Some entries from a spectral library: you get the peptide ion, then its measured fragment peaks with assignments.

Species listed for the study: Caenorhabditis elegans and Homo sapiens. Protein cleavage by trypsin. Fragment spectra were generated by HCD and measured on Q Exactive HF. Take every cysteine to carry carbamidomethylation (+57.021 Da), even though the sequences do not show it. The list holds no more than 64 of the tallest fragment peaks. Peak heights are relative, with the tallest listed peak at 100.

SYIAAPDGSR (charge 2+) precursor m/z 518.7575
{72.082, 21};{74.061, 19};{84.045, 7};{84.081, 14};{86.097, 81} <imm. L/I>;{87.056, 10};{88.040, 6} <imm. D>;{101.072, 7};
{102.055, 10};{104.053, 6};{110.072, 23};{112.087, 6} <imm. R-NH3>;{115.087, 5};{120.081, 11};{129.103, 22};{130.087, 18};
{136.076, 18} <imm. Y>;{141.103, 7};{143.118, 7};{147.113, 23};{157.134, 8} <int. IA-CO>;{158.092, 8} <y1-NH3>;{159.113, 9};{167.056, 7};
{169.134, 24};{171.113, 7};{173.128, 8};{175.120, 39} <y1>;{178.086, 5};{185.092, 8};{185.129, 17} <int. IA>;{186.087, 5};
{187.108, 4};{197.128, 8};{201.124, 30};{223.108, 100} <a2>;{229.118, 5};{233.132, 38};{234.146, 6};{249.054, 7};
{251.103, 57} <b2>;{260.195, 5};{261.126, 9};{266.132, 7} <y5^2+>;{288.203, 19};{299.062, 18};{301.648, 5} <y6^2+>;{319.172, 41} <y3>;
{364.186, 12} <b3>;{417.249, 13};{449.720, 6};{514.225, 6} <y5-NH3>;{531.252, 38} <y5>;{532.267, 8};{602.291, 23} <y6>;{661.330, 9};
{673.328, 55} <y7>;{734.369, 8};{758.335, 5};{775.360, 25} <b8>;{786.416, 24} <y8>;{833.433, 6};{888.450, 4};{898.424, 9}
Probability correct: 0.99

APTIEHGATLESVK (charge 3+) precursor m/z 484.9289
{101.071, 17};{102.055, 25} <imm. E>;{104.053, 10};{110.072, 57} <imm. H>;{120.081, 100};{129.066, 13};{129.102, 53} <y1-H2O>;{130.087, 46} <y1-NH3>;
{131.082, 25};{136.062, 15};{136.076, 29};{141.102, 41} <a2>;{147.113, 76} <y1>;{152.057, 16};{157.133, 11};{159.076, 28};
{159.090, 11};{169.098, 30} <b2>;{169.133, 18};{171.113, 20};{175.120, 36};{181.097, 15};{185.075, 10};{185.165, 22};
{186.088, 17};{187.145, 33};{197.129, 16};{198.087, 16};{199.108, 31};{201.123, 12};{202.107, 16};{203.085, 15};
{215.139, 32};{233.125, 16};{234.146, 12};{243.133, 15};{246.181, 15} <y2>;{249.123, 46};{260.196, 12};{277.119, 25};
{289.650, 15};{318.159, 14};{333.214, 27} <y3>;{379.196, 73};{428.288, 42};{461.248, 25} <y13^3+>;{471.257, 34} <y9^2+>;{526.772, 15} <y10-H2O^2+>;
{531.290, 34};{535.774, 11} <y10^2+>;{561.291, 28};{592.323, 13} <y11^2+>;{624.408, 18};{635.266, 12};{642.836, 27} <y12^2+>;{647.836, 17};
{660.329, 22};{667.353, 12};{676.389, 11} <y6>;{692.322, 26};{747.428, 12} <y7>;{757.389, 37};{804.450, 34} <y8>;{1070.547, 13} <y10>
Probability correct: 0.99